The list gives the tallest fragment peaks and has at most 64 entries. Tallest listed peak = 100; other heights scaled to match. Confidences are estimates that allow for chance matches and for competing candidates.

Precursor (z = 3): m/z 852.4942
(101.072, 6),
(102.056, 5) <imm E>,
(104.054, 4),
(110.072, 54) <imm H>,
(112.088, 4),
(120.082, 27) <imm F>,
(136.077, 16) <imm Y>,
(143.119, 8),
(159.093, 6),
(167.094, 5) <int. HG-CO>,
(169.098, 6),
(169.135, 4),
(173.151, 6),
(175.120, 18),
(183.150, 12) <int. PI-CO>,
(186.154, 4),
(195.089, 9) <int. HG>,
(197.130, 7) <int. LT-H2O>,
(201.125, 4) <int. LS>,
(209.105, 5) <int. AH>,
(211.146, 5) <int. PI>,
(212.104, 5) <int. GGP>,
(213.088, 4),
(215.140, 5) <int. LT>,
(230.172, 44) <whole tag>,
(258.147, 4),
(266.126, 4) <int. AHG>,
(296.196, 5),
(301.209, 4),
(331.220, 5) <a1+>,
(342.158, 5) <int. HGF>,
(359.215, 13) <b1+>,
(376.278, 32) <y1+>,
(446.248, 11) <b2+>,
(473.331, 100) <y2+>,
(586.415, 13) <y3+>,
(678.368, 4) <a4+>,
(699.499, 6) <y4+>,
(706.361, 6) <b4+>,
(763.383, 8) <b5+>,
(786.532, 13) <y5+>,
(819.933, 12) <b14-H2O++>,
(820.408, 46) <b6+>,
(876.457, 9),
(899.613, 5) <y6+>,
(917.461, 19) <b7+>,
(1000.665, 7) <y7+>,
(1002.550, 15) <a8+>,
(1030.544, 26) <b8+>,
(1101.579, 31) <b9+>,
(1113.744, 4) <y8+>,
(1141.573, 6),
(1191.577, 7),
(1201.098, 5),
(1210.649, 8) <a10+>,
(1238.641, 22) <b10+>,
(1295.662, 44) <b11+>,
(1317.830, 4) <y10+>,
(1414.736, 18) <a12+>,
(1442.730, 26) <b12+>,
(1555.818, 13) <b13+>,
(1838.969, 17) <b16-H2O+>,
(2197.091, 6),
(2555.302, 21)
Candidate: (tmt)-ESPYGGPIAHGFLTLSLLPK(tmt)
Match confidence: almost certain, 99%
Modifications: a TMT 6/10/11-plex tag on the N-terminus and a TMT 6/10/11-plex tag on K20
Precursor error: +1.7 ppm
Explained intensity: 84%
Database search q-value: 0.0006
Protein: Acyl dehydratase (H16_A1070, Q0KCR0)
Protein positions: 54-73
Observed mass: 2554.461 Da
Order not shown by the fragments: P3-Y4

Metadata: The sample material stems from Cupriavidus necator H16. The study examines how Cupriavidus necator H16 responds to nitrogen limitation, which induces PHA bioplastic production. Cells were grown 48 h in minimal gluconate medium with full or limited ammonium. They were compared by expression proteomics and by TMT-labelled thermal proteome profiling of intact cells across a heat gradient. The sample: strain: H16; material: cells. Enzyme: trypsin. The data come from Q Exactive. Peaks come from MaxQuant's processed lists, in which most multiply charged fragments are given as 1+.